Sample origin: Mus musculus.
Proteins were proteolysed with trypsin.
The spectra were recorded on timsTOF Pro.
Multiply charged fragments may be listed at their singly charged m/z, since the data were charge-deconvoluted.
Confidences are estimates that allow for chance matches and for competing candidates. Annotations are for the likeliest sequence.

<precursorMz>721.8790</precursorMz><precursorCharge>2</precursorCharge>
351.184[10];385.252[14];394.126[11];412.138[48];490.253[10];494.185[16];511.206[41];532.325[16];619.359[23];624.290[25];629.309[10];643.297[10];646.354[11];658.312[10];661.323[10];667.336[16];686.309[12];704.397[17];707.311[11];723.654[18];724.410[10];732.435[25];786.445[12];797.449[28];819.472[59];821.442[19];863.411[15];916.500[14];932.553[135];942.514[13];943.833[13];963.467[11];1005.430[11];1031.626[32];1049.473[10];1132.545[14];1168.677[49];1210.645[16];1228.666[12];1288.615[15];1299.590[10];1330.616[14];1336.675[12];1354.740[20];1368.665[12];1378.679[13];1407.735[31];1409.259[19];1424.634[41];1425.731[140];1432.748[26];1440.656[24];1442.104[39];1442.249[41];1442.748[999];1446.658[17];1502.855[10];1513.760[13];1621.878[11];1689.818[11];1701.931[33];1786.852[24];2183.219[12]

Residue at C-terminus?
Arginine, written R.

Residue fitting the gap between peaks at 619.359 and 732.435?
Taking the difference yields 113.076, in agreement with leucine or isoleucine (L/I), residue mass 113.084.

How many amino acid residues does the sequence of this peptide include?
12 amino acid residues.

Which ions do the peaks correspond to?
{"1442.748": "prec", "932.553": "y8", "819.472": "y7", "1168.677": "y10", "412.138": "b3", "511.206": "b4", "1031.626": "y9", "732.435": "y6", "624.290": "b5", "619.359": "y5", "494.185": "b4-NH3", "532.325": "y4", "385.252": "y3", "394.126": "b3-H2O"}

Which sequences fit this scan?
C[Carbamidomethyl]NHVLSLSFPIR
Probability: 0.99

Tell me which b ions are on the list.
b3, b4 and b5.

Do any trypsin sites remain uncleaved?
No site was missed.

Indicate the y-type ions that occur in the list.
y3, y4, y5, y6, y7, y8, y9 and y10.

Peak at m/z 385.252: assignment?
m/z: 385.252 | Ion: y3 | Description: the last 3 residues (PIR), charge 1+